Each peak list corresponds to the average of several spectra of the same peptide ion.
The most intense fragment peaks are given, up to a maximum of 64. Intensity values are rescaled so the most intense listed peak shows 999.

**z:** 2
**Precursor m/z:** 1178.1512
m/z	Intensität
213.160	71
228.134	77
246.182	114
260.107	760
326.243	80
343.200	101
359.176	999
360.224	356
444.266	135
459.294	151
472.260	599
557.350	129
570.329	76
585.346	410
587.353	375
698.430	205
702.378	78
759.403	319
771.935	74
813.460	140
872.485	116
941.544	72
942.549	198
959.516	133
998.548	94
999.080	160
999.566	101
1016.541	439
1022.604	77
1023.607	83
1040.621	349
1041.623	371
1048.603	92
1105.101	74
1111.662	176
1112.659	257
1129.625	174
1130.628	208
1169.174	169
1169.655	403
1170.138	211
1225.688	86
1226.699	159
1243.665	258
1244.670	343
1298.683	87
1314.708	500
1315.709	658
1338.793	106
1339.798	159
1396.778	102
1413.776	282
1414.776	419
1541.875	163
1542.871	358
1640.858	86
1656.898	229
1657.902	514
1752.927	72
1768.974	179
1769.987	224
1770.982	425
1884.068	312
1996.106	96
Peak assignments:
  359.176 b3
  260.107 b2
  1315.709 y13
  472.260 b4
  1657.902 y16
  1016.541 y10
  1770.982 y17
  1414.776 y14
  585.346 b5
  1169.655 parent-NH3++
  587.353 y5
  1041.623 b9 isotope
  1542.871 y15
  360.224 y3
  1040.621 b9
  1244.670 y12
  759.403 y7
  1884.068 y18
  1112.659 y21++
  1769.987 b17 isotope
  1170.138 parent-NH3++ isotope
  1130.628 y11 isotope
  698.430 b6
  942.549 y18++
  1768.974 b17
  1111.662 b10
  1129.625 y11
  1169.174 parent-H2O++
  999.080 y19++
  1339.798 b12
  1226.699 b11
  459.294 y4
  813.460 b7
  444.266 a4
  959.516 y9
  557.350 a5
  872.485 y8
  246.182 y2
  1396.778 b13
  999.566 y19++ isotope
  343.200 y3-NH3
  1996.106 b19
  998.548 b19++
  1048.603 y20++
  1298.683 y13-NH3
  1640.858 y16-NH3
  1023.607 b9-NH3
  326.243 internal VIL
  702.378 y6
  228.134 internal QV
  1022.604 b9-H2O
  570.329 y5-NH3
  1105.101 b21++
  771.935 y15++
  941.544 b8
  1752.927 y17-H2O
  213.160 internal VI
Shortlist:
1. MQVILLDKVAN[Deamidated]LGSLGDQVNVK | very strong
PTMs: deamidation on N11
Intensity explained: 89%
Backbone bonds with an ion: 21 of 21
From protein: Large ribosomal subunit protein bL9 (rplI, P0A7R1)
Organism: Escherichia coli

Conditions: Taxonomy: Escherichia coli. The technique used to fragment the peptides was HCD.